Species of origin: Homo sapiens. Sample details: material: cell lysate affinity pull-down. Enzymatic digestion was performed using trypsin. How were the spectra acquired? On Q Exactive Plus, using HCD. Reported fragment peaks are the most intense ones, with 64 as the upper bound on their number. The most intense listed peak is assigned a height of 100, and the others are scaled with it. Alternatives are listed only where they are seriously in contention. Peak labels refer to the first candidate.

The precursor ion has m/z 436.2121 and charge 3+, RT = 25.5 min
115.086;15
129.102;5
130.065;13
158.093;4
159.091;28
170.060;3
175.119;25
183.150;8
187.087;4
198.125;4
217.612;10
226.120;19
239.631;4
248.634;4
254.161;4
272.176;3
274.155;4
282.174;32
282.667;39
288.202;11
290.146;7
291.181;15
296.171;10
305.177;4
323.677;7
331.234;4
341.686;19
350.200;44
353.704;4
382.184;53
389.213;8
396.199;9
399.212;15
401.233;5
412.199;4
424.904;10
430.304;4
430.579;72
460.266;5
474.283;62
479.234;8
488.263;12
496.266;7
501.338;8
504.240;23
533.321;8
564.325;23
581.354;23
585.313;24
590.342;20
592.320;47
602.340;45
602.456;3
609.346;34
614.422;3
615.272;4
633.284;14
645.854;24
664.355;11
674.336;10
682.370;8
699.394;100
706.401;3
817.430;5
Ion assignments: y1 +R at 175.119, y2 +D at 290.146, y3 +V at 389.213, y4 +D at 504.240, y5 +E at 633.284, b2 +RP at 254.161, b3 +F at 401.233, b4 +S at 488.263, b5 +W at 674.336, y1-NH3 at 158.093, y5-H2O at 615.272, a4 at 460.266, W immonium at 159.091
Candidate: RPFSWEDVDR, probable, 90%
Precursor mass error: +3.3 ppm
Intensity explained: 14%
Species: Homo sapiens
Observed mass: 1305.614 Da
Order not shown by the fragments: R1-P2